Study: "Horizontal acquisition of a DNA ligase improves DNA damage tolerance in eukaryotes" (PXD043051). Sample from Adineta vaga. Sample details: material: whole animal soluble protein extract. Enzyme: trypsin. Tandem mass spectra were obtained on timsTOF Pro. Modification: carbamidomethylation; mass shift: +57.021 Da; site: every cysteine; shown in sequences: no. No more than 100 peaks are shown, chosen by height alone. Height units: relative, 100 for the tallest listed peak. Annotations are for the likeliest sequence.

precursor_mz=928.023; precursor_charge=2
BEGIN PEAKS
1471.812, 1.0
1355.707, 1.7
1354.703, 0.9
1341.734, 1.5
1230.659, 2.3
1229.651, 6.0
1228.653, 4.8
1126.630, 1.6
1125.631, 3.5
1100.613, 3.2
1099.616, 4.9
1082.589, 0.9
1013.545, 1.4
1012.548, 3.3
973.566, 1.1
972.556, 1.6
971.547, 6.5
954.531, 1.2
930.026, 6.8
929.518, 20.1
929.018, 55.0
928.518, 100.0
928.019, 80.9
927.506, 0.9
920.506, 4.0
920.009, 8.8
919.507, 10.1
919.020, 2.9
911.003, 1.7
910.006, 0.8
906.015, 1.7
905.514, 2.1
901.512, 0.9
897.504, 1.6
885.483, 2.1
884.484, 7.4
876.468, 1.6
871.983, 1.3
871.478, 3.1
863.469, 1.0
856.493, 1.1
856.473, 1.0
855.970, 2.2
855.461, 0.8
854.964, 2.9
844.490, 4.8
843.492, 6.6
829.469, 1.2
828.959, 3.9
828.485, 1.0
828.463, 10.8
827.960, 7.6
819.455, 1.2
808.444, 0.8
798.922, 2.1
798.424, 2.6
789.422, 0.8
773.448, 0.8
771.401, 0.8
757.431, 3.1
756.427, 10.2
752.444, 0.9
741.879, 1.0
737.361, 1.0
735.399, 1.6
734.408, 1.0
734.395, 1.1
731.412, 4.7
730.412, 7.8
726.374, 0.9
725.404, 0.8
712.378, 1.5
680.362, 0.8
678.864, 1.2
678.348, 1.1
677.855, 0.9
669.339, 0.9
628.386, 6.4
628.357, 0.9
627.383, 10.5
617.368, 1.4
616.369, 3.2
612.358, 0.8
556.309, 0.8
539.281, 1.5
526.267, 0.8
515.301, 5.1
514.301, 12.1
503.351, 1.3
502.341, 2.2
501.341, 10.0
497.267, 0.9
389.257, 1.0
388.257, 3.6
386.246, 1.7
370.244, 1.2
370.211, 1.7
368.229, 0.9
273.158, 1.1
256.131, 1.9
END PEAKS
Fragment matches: no assignments
Candidate: unassigned
Observed mass: 1854.031 Da